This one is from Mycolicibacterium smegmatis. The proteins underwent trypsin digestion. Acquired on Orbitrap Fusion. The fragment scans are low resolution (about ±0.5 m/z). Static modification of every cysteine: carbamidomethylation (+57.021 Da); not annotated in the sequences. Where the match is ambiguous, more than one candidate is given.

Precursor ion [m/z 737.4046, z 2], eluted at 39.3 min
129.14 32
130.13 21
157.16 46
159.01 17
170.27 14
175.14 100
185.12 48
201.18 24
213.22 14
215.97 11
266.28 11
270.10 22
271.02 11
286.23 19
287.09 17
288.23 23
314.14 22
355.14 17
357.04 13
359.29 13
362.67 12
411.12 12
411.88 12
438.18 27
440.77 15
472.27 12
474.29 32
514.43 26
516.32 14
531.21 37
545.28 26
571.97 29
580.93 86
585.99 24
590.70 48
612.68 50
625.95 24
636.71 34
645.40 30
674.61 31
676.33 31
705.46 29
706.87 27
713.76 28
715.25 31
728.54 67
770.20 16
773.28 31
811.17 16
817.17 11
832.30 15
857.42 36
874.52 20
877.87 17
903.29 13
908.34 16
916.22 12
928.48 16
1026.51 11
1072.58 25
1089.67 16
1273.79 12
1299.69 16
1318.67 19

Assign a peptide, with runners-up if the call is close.
LAEASQLTESLRR
Probability: 0.98

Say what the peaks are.
157.16 a2 | 175.14 y1 | 185.12 b2 | 286.23 a3 | 314.14 b3 | 472.27 b5 | 531.21 y4 | 545.28 y9²⁺ | 580.93 y10²⁺ | 645.40 y11²⁺ | 728.54 parent-H2O²⁺ | 874.52 y7 | 1072.58 y9-NH3 | 1089.67 y9 | 1299.69 b12

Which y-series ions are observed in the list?
y1, y4, y7, y9, y10 and y11.

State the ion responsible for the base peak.
The ion at m/z 175.14 is y1, corresponding to the last residue (R), charge 1+.